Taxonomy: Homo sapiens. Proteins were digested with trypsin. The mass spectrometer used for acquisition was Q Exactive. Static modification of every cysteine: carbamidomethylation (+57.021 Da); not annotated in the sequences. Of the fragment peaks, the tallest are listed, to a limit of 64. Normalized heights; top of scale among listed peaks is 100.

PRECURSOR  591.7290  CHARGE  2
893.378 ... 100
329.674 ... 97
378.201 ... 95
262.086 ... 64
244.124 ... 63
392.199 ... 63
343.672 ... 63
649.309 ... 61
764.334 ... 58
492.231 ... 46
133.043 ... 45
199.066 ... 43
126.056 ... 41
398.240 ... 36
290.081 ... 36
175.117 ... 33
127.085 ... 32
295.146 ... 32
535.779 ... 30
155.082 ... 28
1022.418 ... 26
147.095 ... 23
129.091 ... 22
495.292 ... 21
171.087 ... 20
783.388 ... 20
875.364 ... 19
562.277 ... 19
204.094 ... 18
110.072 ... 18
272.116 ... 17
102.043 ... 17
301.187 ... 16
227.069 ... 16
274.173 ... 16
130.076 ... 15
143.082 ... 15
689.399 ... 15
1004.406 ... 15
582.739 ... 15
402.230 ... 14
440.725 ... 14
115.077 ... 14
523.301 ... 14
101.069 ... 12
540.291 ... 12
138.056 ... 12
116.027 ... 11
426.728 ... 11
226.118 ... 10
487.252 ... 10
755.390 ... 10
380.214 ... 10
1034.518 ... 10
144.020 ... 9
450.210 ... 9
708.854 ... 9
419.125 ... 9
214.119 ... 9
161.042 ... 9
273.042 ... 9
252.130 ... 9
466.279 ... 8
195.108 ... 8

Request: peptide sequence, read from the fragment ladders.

The precursor's neutral mass is 1181.443 Da, given m/z 591.7290 and charge 2+.

y series (read from the C-terminus; start 19.018, water plus a proton):
y1 175.117: +156.099 = R
y 562.277: +387.160 = a gap, left open
y 649.309: +87.032 = S
y 764.334: +115.025 = D
y 893.378: +129.044 = E
y 1022.418: +129.040 = E
MH+ - last y ion: 160.03 = C(+57.02)

Starting from a proton (1.007), the b series reads from the N-terminus:
b2 290.081: +289.074 = a gap that could be C(+57.02) + E
b3 419.125: +129.044 = E

That gives CEEDS[387.160]R; these steps do not settle the rest.

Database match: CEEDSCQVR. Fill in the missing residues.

Gap 387.160 -> C[Carbamidomethyl]QV (387.158)
Its calculated mass is 1181.444 Da, and the precursor gives 1181.443.

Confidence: 0.99
Peak labels:
175.12,y1
562.28,y4
649.31,y5
764.33,y6
893.38,y7
1022.42,y8
290.08,b2
419.13,b3
875.36,y7-H2O
1004.41,y8-H2O
133.04,a1
262.09,a2